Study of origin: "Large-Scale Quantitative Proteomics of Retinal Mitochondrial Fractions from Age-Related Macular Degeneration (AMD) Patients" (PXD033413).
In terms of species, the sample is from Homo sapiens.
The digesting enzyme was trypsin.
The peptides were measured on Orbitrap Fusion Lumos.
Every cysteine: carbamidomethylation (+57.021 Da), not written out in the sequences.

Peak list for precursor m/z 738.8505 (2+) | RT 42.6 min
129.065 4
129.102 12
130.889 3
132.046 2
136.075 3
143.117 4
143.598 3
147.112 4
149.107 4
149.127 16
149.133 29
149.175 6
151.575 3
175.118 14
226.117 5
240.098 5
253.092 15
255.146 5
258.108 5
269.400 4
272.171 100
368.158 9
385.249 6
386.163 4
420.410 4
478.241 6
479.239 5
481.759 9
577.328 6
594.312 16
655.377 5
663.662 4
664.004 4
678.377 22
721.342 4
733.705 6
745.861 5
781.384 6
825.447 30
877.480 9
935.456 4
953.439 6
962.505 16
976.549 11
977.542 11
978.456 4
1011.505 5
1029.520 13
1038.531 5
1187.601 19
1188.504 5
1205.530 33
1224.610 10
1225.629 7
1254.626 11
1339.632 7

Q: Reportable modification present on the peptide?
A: None.

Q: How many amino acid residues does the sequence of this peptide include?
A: Its length is 12 residues.

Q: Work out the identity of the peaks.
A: [(175.118, "y1 +R"), (272.171, "y2 +P"), (1038.531, "y9"), (1224.610, "y10 +W"), (1339.632, "y11 +D"), (253.092, "b2 +HD"), (953.439, "b8"), (1205.530, "b10 +HD"), (255.146, "y2-NH3"), (368.158, "b6-H2O^2"), (1188.504, "b10-NH3")]

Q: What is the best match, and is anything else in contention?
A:
  HDWNSLLSHDPR (prob. 99%)